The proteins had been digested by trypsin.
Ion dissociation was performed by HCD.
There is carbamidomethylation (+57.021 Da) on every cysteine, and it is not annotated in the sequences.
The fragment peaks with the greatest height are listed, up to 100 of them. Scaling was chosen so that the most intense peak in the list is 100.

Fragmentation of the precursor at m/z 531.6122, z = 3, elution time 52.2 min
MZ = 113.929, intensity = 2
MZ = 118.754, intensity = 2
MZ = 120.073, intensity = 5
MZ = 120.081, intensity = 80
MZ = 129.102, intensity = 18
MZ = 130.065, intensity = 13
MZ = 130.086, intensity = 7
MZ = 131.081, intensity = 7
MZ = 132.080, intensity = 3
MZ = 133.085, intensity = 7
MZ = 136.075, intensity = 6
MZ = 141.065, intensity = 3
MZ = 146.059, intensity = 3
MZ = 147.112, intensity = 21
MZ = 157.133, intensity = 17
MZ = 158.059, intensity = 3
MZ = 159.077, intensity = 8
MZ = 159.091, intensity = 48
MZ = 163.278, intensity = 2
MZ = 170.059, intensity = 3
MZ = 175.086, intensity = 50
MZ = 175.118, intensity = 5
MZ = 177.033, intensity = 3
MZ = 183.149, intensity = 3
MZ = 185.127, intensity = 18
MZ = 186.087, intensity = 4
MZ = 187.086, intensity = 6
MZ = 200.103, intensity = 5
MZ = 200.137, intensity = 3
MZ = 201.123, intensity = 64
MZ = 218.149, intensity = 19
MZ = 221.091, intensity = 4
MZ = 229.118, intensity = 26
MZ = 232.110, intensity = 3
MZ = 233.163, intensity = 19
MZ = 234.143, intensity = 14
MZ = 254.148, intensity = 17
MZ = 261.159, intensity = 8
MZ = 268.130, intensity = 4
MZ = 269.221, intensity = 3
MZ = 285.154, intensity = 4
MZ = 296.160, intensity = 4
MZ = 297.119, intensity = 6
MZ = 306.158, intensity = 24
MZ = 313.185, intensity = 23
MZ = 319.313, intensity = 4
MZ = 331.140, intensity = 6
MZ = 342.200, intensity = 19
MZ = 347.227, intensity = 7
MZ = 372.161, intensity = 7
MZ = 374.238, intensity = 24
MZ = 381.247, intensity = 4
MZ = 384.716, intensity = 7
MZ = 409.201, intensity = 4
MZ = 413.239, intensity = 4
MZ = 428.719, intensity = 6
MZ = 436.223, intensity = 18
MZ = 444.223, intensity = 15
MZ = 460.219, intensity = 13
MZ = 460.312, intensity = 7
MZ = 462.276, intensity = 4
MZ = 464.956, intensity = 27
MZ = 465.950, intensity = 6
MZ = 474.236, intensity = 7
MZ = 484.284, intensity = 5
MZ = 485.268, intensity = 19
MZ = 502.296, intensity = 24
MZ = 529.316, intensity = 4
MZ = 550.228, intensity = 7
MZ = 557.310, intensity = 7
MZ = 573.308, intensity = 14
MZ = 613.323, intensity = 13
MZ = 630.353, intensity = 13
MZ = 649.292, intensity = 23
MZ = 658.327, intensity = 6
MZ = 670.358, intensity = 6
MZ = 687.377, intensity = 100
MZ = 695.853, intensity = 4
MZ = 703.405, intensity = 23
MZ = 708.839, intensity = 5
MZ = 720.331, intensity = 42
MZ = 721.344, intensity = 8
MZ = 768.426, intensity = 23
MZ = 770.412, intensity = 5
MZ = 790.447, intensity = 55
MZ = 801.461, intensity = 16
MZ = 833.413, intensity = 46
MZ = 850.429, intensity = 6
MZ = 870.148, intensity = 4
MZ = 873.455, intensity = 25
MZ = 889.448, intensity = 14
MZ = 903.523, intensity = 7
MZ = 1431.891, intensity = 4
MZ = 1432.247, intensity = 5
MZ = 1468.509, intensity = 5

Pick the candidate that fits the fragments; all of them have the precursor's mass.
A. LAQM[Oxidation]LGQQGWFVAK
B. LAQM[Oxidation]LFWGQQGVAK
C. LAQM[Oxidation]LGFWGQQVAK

The answer is LAQM[Oxidation]LFWGQQGVAK, option B.

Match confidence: 0.99
Fragment annotation:
* 147.112 = y_1+
* 218.149 = y_2+
* 374.238 = y_4+
* 502.296 = y_5+
* 630.353 = y_6+
* 687.377 = y_7+
* 873.455 = y_8+
* 185.127 = b_2+
* 313.185 = b_3+
* 460.219 = b_4+
* 573.308 = b_5+
* 129.102 = y_1-H2O+
* 130.086 = y_1-NH3+
* 200.137 = y_2-H2O+
* 201.123 = y_2-NH3+
* 485.268 = y_5-NH3+
* 613.323 = y_6-NH3+
* 428.719 = y_8-NH3++
* 296.160 = b_3-NH3+
* 157.133 = a_2+
* 186.087 = int GQ
* 200.103 = int AQ
* 233.163 = int LF-CO
* 261.159 = int LF
* 285.154 = int QGV
* 120.081 = imm. F
* 159.091 = imm. W